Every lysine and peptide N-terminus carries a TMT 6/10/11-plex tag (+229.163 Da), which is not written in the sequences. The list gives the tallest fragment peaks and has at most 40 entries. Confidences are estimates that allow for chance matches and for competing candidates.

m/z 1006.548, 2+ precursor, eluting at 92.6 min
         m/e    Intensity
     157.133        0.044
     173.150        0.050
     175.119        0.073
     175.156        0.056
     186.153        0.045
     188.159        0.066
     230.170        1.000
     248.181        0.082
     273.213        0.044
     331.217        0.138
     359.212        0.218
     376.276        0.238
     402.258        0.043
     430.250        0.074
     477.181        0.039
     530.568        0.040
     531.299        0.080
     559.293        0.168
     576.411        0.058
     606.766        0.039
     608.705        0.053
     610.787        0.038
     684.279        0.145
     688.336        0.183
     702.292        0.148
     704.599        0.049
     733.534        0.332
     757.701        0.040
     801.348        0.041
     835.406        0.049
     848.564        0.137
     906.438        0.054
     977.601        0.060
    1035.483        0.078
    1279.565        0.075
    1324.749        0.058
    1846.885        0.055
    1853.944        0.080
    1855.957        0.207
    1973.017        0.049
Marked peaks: {"y1": 376.28, "y2": 733.53, "y3": 848.56, "y4": 977.60, "y7": 1324.75, "b1": 359.21, "b2": 430.25, "b3": 559.29, "b4": 688.34, "b5": 835.41, "b6": 906.44, "b7": 1035.48, "b9": 1279.57, "a1": 331.22, "a2": 402.26, "a3": 531.30, "intact tag": 230.17}
Peptide call: EAEEFAEEDKK [firm, 99%]
Molecular formula: C80[13C]12H145N16[15N]3O30; Matched intensity: 66%; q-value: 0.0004

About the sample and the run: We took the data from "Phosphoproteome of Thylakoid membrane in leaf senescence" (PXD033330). Organism: Arabidopsis thaliana. The study asks how the thylakoid kinase STN7 affects leaf senescence in Arabidopsis. Thylakoid membrane proteomes and phosphoproteomes from wild type and stn7 mutant leaves across senescence were compared using 6-plex TMT labelling, with all conditions mixed in each run. Experimental condition: material: leaf thylakoid membrane; extract: phosphopeptides (Fe3+-NTA IMAC enrichment); fraction: 03. Protease used: trypsin. These spectra were measured on Q Exactive.